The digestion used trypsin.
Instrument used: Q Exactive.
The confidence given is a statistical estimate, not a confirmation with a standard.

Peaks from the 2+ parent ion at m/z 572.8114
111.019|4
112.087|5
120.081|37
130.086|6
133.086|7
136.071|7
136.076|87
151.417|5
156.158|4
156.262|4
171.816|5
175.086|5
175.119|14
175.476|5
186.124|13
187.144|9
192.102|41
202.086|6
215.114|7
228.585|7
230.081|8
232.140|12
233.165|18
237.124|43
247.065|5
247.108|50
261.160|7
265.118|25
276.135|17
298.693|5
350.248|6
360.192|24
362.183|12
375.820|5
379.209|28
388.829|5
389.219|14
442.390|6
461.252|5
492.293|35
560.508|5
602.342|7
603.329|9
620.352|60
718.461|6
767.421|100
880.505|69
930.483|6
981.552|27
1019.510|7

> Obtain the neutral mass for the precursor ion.
In daltons, 1143.608, from (m/z − 1.00728) × 2.

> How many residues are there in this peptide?
9 residues long.

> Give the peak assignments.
{"112.087": "imm(R-NH3)", "120.081": "imm(F)", "136.076": "imm(Y)", "175.119": "y1", "215.114": "y2-NH3", "232.140": "y2", "233.165": "int LF-CO", "237.124": "a2", "247.108": "b2-H2O", "261.160": "int LF", "265.118": "b2", "276.135": "int FQ", "360.192": "b3-H2O", "362.183": "y3-NH3", "379.209": "y3", "389.219": "int LFQ", "492.293": "y4", "603.329": "y5-NH3", "620.352": "y5", "767.421": "y6", "880.505": "y7", "981.552": "y8"}

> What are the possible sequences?
YTLFQIFGR
Chance of being right: 99%

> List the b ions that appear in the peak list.
b2.

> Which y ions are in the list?
y1, y2, y3, y4, y5, y6, y7 and y8.

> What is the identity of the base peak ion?
m/z 767.421 = y6; the last 6 residues (FQIFGR), charge 1+.

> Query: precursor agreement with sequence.
The error is +0.5 ppm, given a calculated m/z of 572.8111.